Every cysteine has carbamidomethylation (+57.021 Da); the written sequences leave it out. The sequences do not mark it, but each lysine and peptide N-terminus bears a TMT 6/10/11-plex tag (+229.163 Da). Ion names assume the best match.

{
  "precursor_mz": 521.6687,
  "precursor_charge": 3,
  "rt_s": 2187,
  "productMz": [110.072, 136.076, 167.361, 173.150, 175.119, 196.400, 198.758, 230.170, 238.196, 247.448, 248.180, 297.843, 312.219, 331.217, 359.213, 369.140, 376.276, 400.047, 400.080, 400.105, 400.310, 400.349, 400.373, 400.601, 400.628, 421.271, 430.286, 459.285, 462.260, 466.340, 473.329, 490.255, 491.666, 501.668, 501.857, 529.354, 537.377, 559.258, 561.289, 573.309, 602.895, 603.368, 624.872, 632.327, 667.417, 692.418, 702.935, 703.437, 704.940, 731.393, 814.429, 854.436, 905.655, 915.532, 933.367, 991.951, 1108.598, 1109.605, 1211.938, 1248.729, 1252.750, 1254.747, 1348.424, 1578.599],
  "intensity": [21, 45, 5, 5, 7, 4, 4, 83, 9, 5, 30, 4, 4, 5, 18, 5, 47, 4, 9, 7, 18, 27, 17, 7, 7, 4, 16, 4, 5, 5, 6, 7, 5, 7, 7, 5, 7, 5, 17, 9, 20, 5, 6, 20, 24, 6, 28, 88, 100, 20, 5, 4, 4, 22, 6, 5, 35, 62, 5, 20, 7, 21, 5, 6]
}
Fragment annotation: y1 376.276; y4++ 466.340; y5++ 501.857; y6++ 537.377; y7++ 602.895; b1 359.213; b2 490.255; b3 561.289; b4 632.327; b5 731.393; a1 331.217; a2 462.260; intact tag 230.170
Peptide call: EMAAVVKK - 0.99
Mods: only the fixed ones
Elemental formula: C62[13C]12H130N13[15N]3O17S
Error: +0.5 ppm
Cleavages seen: 6 of 7
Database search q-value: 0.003
Taxon: Rattus norvegicus
Observed mass: 1561.984 Da

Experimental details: Organism(s): Rattus norvegicus. Thermal proteome profiling is applied to tissues from animals dosed with the histone deacetylase inhibitor panobinostat, and to whole blood, to map proteome-wide thermal stability and organ-specific target and off-target engagement. Samples heated across a temperature range are multiplexed with TMT10 labels, so each run holds several temperature points. Enzyme used for proteolysis: trypsin. The mass spectrometer used was Q Exactive, with HCD as the fragmentation method.